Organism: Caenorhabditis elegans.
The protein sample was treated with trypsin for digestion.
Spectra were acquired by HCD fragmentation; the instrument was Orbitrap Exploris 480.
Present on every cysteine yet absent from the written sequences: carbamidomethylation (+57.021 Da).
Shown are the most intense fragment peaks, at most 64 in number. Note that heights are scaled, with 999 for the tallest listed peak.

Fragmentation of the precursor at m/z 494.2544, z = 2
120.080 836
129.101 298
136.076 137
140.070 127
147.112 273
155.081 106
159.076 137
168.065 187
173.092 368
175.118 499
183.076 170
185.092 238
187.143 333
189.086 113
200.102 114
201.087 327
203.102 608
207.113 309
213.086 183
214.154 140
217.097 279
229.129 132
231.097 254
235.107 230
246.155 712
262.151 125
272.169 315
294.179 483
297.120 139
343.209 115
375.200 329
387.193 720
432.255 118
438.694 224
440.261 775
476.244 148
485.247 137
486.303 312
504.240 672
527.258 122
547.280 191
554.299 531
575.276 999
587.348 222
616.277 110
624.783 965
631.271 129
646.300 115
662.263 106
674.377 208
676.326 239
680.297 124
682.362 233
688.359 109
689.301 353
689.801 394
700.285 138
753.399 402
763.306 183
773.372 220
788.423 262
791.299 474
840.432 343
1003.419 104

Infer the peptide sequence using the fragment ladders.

With a charge of 2+, the precursor at m/z 494.2544 amounts to 986.494 Da as a neutral molecule.

The y series is read from the C-terminus and starts from water plus a proton (19.018):
y1 175.118: +156.100 = R
y2 246.155: +71.037 = A
y3 343.209: +97.054 = P
y4 440.261: +97.052 = P
y5 554.299: +114.038 = N
y6 682.362: +128.063 = Q
y7 753.399: +71.037 = A
y8 840.432: +87.033 = S
Subtracting the last y ion from MH+: 147.07 = F

FSAQNPPAR is the matched peptide, and its calculated mass is 986.493 Da.

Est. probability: 0.99
Explained peaks: 120.08 [F immonium], 175.12 [y1], 207.11 [a2], 217.10 [b2-H2O], 229.13 [y2-NH3], 235.11 [b2], 246.16 [y2], 343.21 [y3], 440.26 [y4], 485.25 [precursor-H2O²⁺], 554.30 [y5], 682.36 [y6], 753.40 [y7], 840.43 [y8]